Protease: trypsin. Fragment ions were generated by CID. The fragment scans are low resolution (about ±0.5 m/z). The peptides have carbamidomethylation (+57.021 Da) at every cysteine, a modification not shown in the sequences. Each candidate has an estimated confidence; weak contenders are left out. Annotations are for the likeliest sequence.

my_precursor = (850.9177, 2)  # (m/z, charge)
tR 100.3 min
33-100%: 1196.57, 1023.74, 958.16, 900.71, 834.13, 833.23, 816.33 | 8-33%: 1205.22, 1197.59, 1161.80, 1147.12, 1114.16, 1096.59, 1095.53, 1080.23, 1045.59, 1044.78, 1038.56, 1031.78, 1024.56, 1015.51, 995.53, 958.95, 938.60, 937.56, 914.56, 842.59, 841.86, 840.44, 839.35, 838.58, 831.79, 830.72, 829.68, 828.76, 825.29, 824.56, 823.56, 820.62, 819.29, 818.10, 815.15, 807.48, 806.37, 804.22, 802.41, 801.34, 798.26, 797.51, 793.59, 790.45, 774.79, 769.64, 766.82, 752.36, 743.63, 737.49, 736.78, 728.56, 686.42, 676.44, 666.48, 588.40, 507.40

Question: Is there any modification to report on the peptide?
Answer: None to report.

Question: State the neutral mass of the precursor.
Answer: The value is 1699.821 Da, the product of (m/z − 1.00728) and 2.

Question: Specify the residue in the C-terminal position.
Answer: That is lysine (K).

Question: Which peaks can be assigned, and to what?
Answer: 588.40 -> b5-H2O | 676.44 -> y5 | 790.45 -> y6 | 841.86 -> parent-H2O++ | 937.56 -> y7 | 1038.56 -> y8 | 1095.53 -> y9 | 1096.59 -> y9 iso1 | 1196.57 -> y10 | 1197.59 -> y10 iso1

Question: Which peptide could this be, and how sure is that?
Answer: EVYITGTFNNWQTK 99%

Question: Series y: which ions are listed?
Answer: y5, y6, y7, y8, y9 and y10.

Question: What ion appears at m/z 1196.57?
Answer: m/z 1196.57 is labelled y10, which refers to the last 10 residues (TGTFNNWQTK), charge 1+.

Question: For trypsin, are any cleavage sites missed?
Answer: None were missed.

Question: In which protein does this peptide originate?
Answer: 5'-AMP-activated protein kinase subunit beta-1 (A0A8W8HW08), residues 83 to 96.